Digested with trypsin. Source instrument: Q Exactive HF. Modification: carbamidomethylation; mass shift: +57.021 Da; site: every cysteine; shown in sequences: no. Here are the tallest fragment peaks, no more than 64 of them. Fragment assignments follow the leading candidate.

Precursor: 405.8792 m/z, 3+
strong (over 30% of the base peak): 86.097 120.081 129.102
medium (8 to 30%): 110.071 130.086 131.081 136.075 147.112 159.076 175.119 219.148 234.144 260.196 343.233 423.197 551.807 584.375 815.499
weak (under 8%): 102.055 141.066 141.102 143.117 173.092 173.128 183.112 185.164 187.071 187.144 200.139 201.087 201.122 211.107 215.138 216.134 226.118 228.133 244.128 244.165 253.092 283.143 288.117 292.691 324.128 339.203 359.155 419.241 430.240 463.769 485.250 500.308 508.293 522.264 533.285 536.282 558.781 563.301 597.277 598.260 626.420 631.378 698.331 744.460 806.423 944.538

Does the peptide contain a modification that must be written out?
No.

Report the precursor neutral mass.
Taking the proton mass 1.00728 off the m/z and then multiplying by 3 gives 1214.616 Da.

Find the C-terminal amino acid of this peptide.
K, that is, lysine.

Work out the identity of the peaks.
86.097 immonium L/I
120.081 immonium F
129.102 y1-H2O
130.086 y1-NH3
136.075 immonium Y
147.112 y1
216.134 y2-H2O
219.148 a2
234.144 y2
343.233 internal KTL
485.250 y8²⁺
558.781 y9²⁺
563.301 y5
806.423 y7

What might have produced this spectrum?
VFYDKTLDSK (firm, 99%)

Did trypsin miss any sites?
Total missed: 1 (after K5).

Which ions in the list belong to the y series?
y1, y2, y5, y7, y8 and y9.